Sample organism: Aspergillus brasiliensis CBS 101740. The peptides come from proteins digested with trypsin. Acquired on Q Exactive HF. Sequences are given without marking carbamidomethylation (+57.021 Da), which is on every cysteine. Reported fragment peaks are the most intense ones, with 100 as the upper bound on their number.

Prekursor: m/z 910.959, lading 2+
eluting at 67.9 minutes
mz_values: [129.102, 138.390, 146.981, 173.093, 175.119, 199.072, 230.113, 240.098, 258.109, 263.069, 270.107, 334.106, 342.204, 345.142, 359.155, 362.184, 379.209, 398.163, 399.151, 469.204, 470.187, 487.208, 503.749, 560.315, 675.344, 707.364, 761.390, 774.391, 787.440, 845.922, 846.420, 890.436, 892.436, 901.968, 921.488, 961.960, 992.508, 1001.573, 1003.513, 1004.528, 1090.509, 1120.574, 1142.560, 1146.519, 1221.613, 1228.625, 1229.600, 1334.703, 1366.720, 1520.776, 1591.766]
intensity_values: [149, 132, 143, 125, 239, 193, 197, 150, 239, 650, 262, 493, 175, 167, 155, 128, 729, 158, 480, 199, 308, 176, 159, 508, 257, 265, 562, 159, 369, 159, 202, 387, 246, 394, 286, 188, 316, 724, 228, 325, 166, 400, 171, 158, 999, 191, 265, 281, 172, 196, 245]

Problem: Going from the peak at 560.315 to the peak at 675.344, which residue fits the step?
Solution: The gap amounts to 115.029; the matching residue is aspartate (D) at residue mass 115.027.

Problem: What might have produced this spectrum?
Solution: QTADAITQAFVDGQSLR
Estimated confidence: very high
Runners-up: none close

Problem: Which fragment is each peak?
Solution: y11 at 1221.61, y5 at 560.32, b4-NH3 at 399.15, y10 at 1120.57, parent-H2O++ at 901.97, y9 at 992.51, b5-NH3 at 470.19, y8 at 921.49, y12 at 1334.70, y6 at 675.34, y1 at 175.12, internal ADA at 258.11, b5-H2O at 469.20, b2 at 230.11, y14 at 1520.78, b5 at 487.21, b4-H2O at 398.16, internal TADA at 359.16

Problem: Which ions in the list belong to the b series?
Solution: b2 and b5.

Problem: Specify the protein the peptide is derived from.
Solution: 2-methylcitrate dehydratase (ASPBRDRAFT_46365, A0A1L9UBK0), residues 258 to 274.